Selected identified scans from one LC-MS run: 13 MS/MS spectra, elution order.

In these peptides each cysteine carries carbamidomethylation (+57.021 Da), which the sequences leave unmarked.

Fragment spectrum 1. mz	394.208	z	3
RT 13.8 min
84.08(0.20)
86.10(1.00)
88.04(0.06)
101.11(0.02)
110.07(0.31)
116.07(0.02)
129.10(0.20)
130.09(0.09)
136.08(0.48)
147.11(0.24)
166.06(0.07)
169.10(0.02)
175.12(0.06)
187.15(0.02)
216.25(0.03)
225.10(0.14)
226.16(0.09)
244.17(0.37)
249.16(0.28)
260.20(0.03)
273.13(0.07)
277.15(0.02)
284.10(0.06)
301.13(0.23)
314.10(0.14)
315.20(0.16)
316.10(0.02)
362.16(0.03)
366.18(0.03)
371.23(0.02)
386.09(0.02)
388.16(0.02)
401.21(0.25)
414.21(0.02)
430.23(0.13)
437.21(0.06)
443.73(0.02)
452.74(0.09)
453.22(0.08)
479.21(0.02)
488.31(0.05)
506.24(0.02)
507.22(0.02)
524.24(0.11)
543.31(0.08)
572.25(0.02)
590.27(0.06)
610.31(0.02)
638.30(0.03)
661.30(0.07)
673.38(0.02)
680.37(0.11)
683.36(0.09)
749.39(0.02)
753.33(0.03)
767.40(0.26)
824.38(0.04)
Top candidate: IYHSHIDAPK, very strong, 99%
Precursor neutral mass: 1179.602 Da
Identified fragments: 86.10 is imm L/I; 136.08 is imm Y; 244.17 is y2; 110.07 is imm H; 249.16 is a2; 767.40 is y7; 147.11 is y1; 301.13 is int. YH; 129.10 is y1-H2O; 84.08 is imm K-NH3; 315.20 is y3; 225.10 is int. HS; 430.23 is y4; 680.37 is y6; 452.74 is y8 2+; 226.16 is y2-H2O; 130.09 is y1-NH3; 543.31 is y5; 273.13 is int. YH-CO; 88.04 is imm D; 437.21 is int. HIDA; 362.16 is int. HSH; 638.30 is b5; 366.18 is int. HID; 610.31 is a5; 414.21 is b3; 443.73 is y8-H2O 2+; 749.39 is y7-H2O; 169.10 is int. AP; 277.15 is b2; 101.11 is imm K; 388.16 is int. YHS

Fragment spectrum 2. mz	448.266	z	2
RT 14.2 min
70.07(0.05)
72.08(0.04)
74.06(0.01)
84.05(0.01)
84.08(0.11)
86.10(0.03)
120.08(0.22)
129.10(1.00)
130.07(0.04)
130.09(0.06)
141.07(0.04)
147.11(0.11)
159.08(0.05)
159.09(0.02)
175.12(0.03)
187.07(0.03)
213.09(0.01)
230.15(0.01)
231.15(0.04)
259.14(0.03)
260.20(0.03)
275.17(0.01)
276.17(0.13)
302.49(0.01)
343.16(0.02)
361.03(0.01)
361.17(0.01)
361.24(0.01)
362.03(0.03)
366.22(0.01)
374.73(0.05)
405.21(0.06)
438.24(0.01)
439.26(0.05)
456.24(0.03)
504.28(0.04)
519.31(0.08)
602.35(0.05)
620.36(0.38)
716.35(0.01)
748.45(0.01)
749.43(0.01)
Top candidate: FKTGTTLK, very strong, 99%
Precursor neutral mass: 894.517 Da
Identified fragments: 129.10 is y1-H2O; 620.36 is y6; 120.08 is imm F; 276.17 is b2; 147.11 is y1; 84.08 is imm K-NH3; 519.31 is y5; 130.09 is y1-NH3; 602.35 is y6-H2O; 374.73 is y7 2+; 439.26 is parent-H2O 2+; 159.08 is int. TG; 141.07 is int. TG-H2O; 86.10 is imm L/I; 259.14 is b2-NH3; 260.20 is y2; 230.15 is int. KT; 361.17 is int. TGTT; 366.22 is y7-NH3 2+; 748.45 is y7; 74.06 is imm T; 361.24 is y3

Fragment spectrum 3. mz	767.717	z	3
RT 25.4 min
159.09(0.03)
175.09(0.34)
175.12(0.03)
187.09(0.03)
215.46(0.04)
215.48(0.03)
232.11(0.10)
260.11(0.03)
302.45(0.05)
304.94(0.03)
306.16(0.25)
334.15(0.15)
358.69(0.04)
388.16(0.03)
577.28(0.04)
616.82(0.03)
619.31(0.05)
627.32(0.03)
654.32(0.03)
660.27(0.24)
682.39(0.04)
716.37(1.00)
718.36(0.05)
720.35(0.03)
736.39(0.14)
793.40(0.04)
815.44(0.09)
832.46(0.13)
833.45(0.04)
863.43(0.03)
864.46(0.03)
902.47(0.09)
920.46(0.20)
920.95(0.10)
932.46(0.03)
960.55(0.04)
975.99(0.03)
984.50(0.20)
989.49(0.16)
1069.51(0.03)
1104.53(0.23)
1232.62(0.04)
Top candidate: FWKDNLQHKDSSVPNTGTAR, very strong, 99%
Precursor neutral mass: 2300.129 Da
Identified fragments: 716.37 is y7; 306.16 is a2; 1104.53 is y11; 984.50 is y18 2+; 920.46 is y17 2+; 989.49 is y10; 334.15 is b2; 815.44 is y8; 902.47 is y9; 619.31 is y6; 793.40 is b13 2+; 358.69 is y7 2+; 1232.62 is y12; 577.28 is b4; 975.99 is y18-NH3 2+; 1069.51 is b8; 616.82 is y12 2+; 932.46 is b7; 159.09 is imm W; 175.12 is y1

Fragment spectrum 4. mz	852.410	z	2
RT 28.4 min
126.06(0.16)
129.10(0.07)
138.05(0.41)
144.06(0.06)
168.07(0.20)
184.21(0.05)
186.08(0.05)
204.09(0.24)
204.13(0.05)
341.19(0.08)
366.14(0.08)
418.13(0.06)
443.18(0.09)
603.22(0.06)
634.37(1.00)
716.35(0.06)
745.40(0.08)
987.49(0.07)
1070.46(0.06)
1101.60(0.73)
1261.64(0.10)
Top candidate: AAGNECPELQPPVHGK, strong, 90%
Precursor neutral mass: 1702.805 Da
Identified fragments: 634.37 is y6; 1101.60 is y10; 1261.64 is y11; 443.18 is b5; 341.19 is y3; 745.40 is y7-NH3; 129.10 is y1-H2O; 1070.46 is b10; 603.22 is b6; 204.13 is y2

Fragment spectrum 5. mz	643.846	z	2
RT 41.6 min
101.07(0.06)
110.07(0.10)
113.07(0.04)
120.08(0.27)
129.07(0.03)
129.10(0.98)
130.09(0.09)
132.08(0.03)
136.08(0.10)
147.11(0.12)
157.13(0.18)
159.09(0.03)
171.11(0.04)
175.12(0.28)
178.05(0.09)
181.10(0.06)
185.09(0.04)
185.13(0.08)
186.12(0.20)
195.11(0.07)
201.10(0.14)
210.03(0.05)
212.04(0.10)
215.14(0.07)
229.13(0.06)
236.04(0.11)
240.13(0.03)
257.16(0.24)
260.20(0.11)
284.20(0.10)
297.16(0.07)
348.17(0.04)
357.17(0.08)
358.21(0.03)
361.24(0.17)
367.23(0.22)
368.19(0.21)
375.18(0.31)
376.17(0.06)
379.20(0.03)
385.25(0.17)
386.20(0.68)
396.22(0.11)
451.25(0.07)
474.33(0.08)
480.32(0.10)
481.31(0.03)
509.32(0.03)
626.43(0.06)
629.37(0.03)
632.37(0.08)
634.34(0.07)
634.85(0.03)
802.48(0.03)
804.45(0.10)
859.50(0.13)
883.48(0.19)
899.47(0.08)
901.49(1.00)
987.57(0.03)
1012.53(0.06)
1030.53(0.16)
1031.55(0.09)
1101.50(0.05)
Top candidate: QKEPQQKICK, strong, 90%
Precursor neutral mass: 1285.677 Da
Identified fragments: 901.49 is y7; 129.10 is y1-H2O; 386.20 is b3; 257.16 is b2; 368.19 is b3-H2O; 1030.53 is y8; 147.11 is y1; 804.45 is y6; 130.09 is y1-NH3; 297.16 is b5-H2O 2+; 451.25 is y7 2+; 1012.53 is y8-H2O; 101.07 is a1; 240.13 is b2-NH3; 358.21 is a3; 634.85 is parent-H2O 2+

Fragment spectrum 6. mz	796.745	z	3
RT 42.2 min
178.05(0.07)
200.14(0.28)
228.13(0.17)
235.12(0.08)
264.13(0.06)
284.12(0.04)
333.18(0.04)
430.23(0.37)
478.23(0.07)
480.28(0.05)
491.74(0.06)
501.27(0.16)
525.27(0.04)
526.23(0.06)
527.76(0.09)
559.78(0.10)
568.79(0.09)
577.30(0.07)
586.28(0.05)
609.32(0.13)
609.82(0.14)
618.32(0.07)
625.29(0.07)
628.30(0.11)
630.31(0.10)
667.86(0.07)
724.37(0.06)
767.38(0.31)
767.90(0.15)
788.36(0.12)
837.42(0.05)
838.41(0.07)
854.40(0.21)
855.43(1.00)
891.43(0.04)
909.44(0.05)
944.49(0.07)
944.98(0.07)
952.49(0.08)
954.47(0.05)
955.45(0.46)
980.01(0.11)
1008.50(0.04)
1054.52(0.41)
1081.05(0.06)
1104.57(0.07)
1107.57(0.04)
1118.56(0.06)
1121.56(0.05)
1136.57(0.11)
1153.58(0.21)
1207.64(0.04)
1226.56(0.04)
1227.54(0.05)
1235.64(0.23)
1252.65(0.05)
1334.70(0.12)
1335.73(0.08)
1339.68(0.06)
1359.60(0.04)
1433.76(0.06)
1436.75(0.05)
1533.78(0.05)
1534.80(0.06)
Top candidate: NILDRQDPPSVVVTSHQAPGEK via the M+1 peak, strong, 90%
Precursor neutral mass: 2387.213 Da (M+1 peak)
Identified fragments: 855.43 is b7; 430.23 is y4; 200.14 is a2; 1235.64 is b11; 228.13 is b2; 501.27 is y5; 767.90 is b14 2+; 609.82 is b11-NH3 2+; 609.32 is b11-H2O 2+; 1334.70 is b12; 1136.57 is b10; 559.78 is b10-H2O 2+; 568.79 is b10 2+; 952.49 is b8; 838.41 is b7-NH3; 618.32 is b11 2+; 667.86 is b12 2+; 1534.80 is b14; 1118.56 is b10-H2O; 1433.76 is b13; 954.47 is y9; 837.42 is b7-H2O; 480.28 is int. PPSVV; 525.27 is b9 2+; 284.12 is int. PGE; 333.18 is y3; 1207.64 is a11

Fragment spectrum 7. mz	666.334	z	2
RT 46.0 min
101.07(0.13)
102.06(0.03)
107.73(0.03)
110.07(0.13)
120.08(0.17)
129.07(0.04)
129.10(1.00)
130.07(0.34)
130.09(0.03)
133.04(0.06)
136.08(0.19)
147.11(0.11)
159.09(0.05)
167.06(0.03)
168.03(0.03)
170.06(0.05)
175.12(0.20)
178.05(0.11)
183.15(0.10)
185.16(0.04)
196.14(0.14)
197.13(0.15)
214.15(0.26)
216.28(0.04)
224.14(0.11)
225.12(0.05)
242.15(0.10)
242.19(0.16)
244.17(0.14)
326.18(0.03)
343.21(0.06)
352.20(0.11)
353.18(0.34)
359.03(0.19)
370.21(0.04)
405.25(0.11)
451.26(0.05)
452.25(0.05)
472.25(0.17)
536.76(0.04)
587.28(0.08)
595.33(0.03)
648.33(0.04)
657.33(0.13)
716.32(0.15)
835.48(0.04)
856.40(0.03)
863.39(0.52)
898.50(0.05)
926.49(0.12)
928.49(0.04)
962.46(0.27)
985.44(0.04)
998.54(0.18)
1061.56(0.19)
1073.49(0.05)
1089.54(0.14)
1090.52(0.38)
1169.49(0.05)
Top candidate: QIQVFEDEPAR, very strong, 99%
Precursor neutral mass: 1330.653 Da
Identified fragments: 863.39 is y7; 1090.52 is y9; 353.18 is b3-NH3; 962.46 is y8; 214.15 is a2; 175.12 is y1; 472.25 is y4; 120.08 is imm F; 716.32 is y6; 101.07 is a1; 657.33 is parent-H2O 2+; 224.14 is b2-H2O; 352.20 is b3-H2O; 242.15 is b2; 587.28 is y5; 343.21 is y3; 1073.49 is y9-NH3; 452.25 is b4-NH3; 451.26 is b4-H2O; 225.12 is b2-NH3; 536.76 is y9-H2O 2+; 370.21 is b3; 326.18 is y3-NH3; 102.06 is imm E

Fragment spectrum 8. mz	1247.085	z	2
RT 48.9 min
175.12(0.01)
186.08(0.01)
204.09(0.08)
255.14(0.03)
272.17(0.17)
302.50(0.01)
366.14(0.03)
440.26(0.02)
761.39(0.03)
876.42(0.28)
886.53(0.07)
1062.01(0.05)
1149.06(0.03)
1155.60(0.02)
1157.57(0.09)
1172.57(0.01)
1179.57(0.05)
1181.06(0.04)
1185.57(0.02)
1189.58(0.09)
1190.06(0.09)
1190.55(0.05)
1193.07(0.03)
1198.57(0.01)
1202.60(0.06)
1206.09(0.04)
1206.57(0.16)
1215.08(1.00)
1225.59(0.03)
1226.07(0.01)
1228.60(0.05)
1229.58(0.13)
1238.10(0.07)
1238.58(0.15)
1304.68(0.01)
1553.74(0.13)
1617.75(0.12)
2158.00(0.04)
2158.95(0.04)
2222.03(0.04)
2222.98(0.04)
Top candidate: DQTIRFDHVITNM[Oxidation]NNNYEPR, strong, 90%
Precursor neutral mass: 2492.155 Da
Identified fragments: 1215.08 is parent-CH4SO 2+; 876.42 is b7; 272.17 is y2; 1238.58 is parent-NH3 2+; 1553.74 is y13-CH4SO; 1617.75 is y13; 1189.58 is y19 2+; 1157.57 is y19-CH4SO 2+; 2158.00 is b18-CH4SO; 1181.06 is y19-NH3 2+; 255.14 is y2-NH3; 761.39 is b6; 175.12 is y1

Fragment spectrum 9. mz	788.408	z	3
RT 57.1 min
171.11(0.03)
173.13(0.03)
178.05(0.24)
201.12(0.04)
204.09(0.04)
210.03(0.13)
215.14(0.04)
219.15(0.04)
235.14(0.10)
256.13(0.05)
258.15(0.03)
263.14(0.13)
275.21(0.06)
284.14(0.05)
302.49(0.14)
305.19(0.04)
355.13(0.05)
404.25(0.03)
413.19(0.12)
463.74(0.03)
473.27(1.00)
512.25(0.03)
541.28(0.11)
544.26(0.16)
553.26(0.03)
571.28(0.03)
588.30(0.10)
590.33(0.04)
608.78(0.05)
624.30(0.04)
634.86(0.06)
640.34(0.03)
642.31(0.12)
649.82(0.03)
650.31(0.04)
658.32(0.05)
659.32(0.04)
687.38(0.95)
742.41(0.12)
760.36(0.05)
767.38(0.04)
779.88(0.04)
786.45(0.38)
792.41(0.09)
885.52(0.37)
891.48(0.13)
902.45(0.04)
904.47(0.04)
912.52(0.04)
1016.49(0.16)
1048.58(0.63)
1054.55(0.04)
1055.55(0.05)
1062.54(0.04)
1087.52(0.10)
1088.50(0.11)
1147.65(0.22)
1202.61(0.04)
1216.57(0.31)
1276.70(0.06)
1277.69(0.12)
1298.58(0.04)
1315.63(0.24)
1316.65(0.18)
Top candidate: KLGQSLDCNAEVYVVPWEKK, very strong, 99%
Precursor neutral mass: 2362.202 Da
Identified fragments: 687.38 is y5; 1048.58 is y8; 786.45 is y6; 885.52 is y7; 1216.57 is b11; 1315.63 is b12; 1147.65 is y9; 544.26 is b10 2+; 1016.49 is b9; 263.14 is int. VY; 413.19 is int. PWE; 742.41 is b7; 541.28 is int. PWEK; 235.14 is int. VY-CO; 1087.52 is b10; 275.21 is y2; 1276.70 is y10; 658.32 is b12 2+; 284.14 is int. PW; 608.78 is b11 2+; 305.19 is b6-H2O 2+; 201.12 is int. SL; 902.45 is b8; 590.33 is y4; 404.25 is y3; 173.13 is int. SL-CO; 258.15 is int. EK; 512.25 is int. VPWE; 171.11 is int. LG

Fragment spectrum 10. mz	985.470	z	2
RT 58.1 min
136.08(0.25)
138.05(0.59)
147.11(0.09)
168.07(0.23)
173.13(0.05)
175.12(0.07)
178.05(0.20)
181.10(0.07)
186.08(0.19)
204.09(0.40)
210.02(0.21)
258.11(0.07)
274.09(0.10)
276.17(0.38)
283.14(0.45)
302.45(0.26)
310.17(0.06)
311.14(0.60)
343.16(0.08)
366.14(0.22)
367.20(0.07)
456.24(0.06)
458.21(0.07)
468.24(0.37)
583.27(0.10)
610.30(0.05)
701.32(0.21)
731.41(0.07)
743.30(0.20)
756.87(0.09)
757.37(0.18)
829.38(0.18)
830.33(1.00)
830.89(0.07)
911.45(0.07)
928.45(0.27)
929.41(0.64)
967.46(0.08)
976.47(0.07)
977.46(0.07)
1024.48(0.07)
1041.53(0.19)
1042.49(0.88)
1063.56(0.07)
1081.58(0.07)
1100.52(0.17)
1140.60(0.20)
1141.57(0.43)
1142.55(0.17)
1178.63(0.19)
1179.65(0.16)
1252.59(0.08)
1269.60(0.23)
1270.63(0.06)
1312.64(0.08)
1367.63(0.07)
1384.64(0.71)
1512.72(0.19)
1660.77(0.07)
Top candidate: YFFKDQVLVSCDTGYK, very strong, 99%
Precursor neutral mass: 1968.925 Da
Identified fragments: 830.33 is y7; 1042.49 is y9; 1384.64 is y12; 929.41 is y8; 311.14 is b2; 283.14 is a2; 1141.57 is y10; 276.17 is int. FK; 468.24 is y4; 928.45 is b7; 136.08 is imm Y; 1269.60 is y11; 701.32 is b5; 743.30 is y6; 1140.60 is b9; 1512.72 is y13; 1041.53 is b8; 829.38 is b6; 583.27 is y5; 147.11 is y1; 756.87 is y13 2+; 343.16 is int. DQV; 1252.59 is y11-NH3; 1660.77 is b14; 976.47 is parent-H2O 2+; 367.20 is y3; 458.21 is b3; 1367.63 is y12-NH3; 830.89 is b14 2+; 1024.48 is y9-H2O; 911.45 is b7-NH3; 310.17 is y2; 456.24 is int. DQVL

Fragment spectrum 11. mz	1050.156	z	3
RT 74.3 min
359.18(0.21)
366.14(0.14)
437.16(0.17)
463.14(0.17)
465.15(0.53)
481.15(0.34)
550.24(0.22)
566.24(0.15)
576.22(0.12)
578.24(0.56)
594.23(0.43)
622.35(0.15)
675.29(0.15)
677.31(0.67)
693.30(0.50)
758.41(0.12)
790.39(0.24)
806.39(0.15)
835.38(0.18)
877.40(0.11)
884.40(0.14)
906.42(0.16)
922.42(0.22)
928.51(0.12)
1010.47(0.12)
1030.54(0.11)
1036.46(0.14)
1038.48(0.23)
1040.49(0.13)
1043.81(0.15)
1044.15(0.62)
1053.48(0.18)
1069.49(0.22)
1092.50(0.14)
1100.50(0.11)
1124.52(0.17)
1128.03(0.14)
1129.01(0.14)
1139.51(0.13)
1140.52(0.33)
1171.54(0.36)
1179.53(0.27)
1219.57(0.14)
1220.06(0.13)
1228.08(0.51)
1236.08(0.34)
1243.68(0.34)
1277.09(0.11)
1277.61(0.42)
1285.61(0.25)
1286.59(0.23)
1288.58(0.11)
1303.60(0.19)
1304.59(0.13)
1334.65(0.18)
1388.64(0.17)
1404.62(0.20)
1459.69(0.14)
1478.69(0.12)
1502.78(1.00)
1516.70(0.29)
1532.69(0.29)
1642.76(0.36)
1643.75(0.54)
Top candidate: CSPHLVLSALTSDNHGATYAFSGTHYWR, strong, 90%
Precursor neutral mass: 3147.446 Da
Identified fragments: 1044.15 is parent-H2O 3+; 1228.08 is y22 2+; 1277.61 is y23 2+; 1171.54 is y21 2+; 1236.08 is b24-NH3 2+; 1516.70 is y13; 1053.48 is y8; 1124.52 is y9; 1388.64 is y11; 906.42 is y7; 1128.03 is y20 2+; 1459.69 is y12; 1219.57 is y22-NH3 2+; 1092.50 is y19 2+; 884.40 is y15 2+; 1036.46 is y8-NH3; 1304.59 is b25-NH3 2+; 1478.69 is b14-NH3

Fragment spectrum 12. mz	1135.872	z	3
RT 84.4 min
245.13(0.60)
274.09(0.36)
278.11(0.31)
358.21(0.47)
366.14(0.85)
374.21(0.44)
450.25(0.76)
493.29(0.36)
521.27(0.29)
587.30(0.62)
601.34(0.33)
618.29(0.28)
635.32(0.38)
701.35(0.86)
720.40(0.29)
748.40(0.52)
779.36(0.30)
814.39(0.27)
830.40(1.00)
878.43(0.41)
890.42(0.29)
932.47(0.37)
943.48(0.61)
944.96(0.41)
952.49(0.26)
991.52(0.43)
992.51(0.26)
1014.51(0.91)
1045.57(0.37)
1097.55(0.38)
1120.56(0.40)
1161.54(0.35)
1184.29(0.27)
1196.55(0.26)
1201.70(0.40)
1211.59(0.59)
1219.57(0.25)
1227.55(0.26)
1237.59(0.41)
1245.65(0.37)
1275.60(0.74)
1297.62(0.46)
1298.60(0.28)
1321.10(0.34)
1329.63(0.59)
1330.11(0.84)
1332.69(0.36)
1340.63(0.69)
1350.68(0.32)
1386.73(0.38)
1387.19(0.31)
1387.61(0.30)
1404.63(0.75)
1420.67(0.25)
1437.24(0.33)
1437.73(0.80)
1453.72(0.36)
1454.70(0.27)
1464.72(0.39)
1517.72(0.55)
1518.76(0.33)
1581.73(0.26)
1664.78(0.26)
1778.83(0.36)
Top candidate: FPLYNLGFGNNLNYNFLENM[Oxidation]ALENHGFAR, strong, 85% or PFLYNLGFGNNLNYNFLENM[Oxidation]ALENHGFAR, very weak, 10%
Precursor neutral mass: 3404.594 Da
Identified fragments, taking the likeliest candidate: 830.40 is y7; 1014.51 is y9; 701.35 is y6; 450.25 is y4; 1404.63 is y12; 1275.60 is y11; 1340.63 is y12-CH4SO; 587.30 is y5; 943.48 is y8; 245.13 is b2; 1211.59 is y11-CH4SO; 1517.72 is y13; 748.40 is b6; 358.21 is b3; 374.21 is int. PLY; 1237.59 is b11; 1464.72 is b13; 635.32 is b5; 1097.55 is y10-CH4SO; 1778.83 is y15; 1453.72 is y13-CH4SO; 1332.69 is b12-H2O; 1161.54 is y10; 1321.10 is y23-NH3 2+; 1350.68 is b12; 278.11 is int. YN; 1387.61 is y12-NH3; 521.27 is b4; 720.40 is a6; 618.29 is b5-NH3; 1227.55 is y21 2+; 1664.78 is y14; 952.49 is b8

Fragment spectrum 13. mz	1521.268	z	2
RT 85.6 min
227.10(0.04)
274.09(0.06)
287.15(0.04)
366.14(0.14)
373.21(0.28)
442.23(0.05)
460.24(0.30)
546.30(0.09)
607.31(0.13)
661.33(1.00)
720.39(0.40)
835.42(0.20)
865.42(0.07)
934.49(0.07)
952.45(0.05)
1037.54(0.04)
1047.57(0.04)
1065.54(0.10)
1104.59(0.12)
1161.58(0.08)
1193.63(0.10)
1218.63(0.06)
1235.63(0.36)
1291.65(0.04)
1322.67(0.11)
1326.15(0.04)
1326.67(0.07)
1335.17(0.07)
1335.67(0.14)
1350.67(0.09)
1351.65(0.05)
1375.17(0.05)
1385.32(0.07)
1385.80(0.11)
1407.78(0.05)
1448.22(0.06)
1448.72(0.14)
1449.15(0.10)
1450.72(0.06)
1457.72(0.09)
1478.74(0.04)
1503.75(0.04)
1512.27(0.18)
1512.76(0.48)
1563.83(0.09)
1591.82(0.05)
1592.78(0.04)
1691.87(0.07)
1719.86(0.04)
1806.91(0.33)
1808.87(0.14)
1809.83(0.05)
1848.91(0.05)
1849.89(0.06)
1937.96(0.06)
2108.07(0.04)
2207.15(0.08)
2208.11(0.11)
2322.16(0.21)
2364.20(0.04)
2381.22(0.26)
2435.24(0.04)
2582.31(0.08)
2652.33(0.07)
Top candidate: FRIEDGFSLKEQLQDMGLVDLFSPEK, very strong, 99%
Precursor neutral mass: 3040.521 Da
Identified fragments: 661.33 is b5; 1512.76 is parent-NH3 2+; 720.39 is y6; 1235.63 is y11; 1806.91 is b15; 460.24 is y4; 373.21 is y3; 2381.22 is y21; 2322.16 is b20; 835.42 is y7; 1512.27 is parent-H2O 2+; 1448.72 is b25 2+ M+1; 1335.67 is b23 2+ M+1; 607.31 is y5; 1104.59 is y10; 1322.67 is b11; 1193.63 is b10; 1065.54 is b9; 1350.67 is y12; 1563.83 is b13; 546.30 is b4; 1161.58 is b20 2+; 2582.31 is b22; 2207.15 is b19; 865.42 is b7; 934.49 is y8; 1691.87 is b14; 1335.17 is b23 2+; 1326.67 is b23-NH3 2+; 2652.33 is b23-NH3; 1937.96 is b16; 1218.63 is y11-NH3; 1448.22 is b25 2+; 1450.72 is b12; 1848.91 is y16; 952.45 is b8; 1375.17 is b24-NH3 2+; 1591.82 is y14; 442.23 is y4-H2O; 227.10 is int. PE; 1719.86 is y15; 1326.15 is b23-H2O 2+; 2108.07 is b18; 1478.74 is y13; 1047.57 is y9; 2435.24 is b21; 1291.65 is b22 2+; 2364.20 is y21-NH3; 1037.54 is a9; 287.15 is b2-NH3

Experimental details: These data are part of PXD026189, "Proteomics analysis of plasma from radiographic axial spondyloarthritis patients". Source species: Homo sapiens. Plasma proteomics of biologic-naive axial spondyloarthritis patients before and during treatment with the TNF inhibitor adalimumab, sampled at baseline, day 3-5, week 2 and week 14. Patients were classified as responders or non-responders by ASAS20 at week 14 to find markers of treatment effect and response. The sample: material: depleted plasma; treatment: adalimumab; clinical group: axial spondyloarthritis, non-responder. Proteolysis was carried out with trypsin. Acquisition was done on Q Exactive HF.